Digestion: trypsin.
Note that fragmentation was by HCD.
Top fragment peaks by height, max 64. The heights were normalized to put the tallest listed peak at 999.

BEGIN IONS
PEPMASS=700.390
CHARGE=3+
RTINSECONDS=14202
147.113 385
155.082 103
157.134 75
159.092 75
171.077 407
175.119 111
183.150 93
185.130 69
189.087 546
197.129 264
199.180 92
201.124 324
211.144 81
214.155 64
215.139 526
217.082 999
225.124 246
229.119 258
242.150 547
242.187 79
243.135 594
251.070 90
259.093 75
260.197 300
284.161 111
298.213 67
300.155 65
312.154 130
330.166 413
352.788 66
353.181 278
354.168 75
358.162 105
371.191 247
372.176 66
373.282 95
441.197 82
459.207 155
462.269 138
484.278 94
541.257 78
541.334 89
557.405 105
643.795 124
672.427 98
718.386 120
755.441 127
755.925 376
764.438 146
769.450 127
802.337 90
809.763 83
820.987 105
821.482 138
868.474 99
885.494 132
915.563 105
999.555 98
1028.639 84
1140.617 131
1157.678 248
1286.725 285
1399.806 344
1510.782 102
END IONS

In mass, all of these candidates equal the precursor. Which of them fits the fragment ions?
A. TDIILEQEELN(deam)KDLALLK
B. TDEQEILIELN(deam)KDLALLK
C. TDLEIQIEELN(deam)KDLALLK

(C)
Matching b and y ions: 13 for A, 10 for B and 17 for C.

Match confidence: 99%
Ions assigned:
147.11  y1
260.20  y2
373.28  y3
557.41  y5
672.43  y6
915.56  y8
1028.64  y9
1157.68  y10
1286.73  y11
1399.81  y12
764.44  y13 2+
820.99  y14 2+
885.49  y15 2+
999.56  y17 2+
217.08  b2
330.17  b3
459.21  b4
242.19  y2-H2O
755.44  y13-H2O 2+
755.93  y13-NH3 2+
312.15  b3-H2O
441.20  b4-H2O
189.09  a2
157.13  internal-LA-CO
185.13  internal-LA
201.12  internal-DL-CO
214.16  internal-IQ-CO
215.14  internal-LE-CO
225.12  internal-LE-H2O
229.12  internal-DL
242.15  internal-IQ
243.14  internal-LE
259.09  internal-EE
298.21  internal-LAL
300.16  internal-DLA
353.18  internal-EIQ-H2O
354.17  internal-IEE-H2O
358.16  internal-DLE
371.19  internal-EIQ
372.18  internal-IEE
484.28  internal-LEIQ
821.48  y14 2+ M+1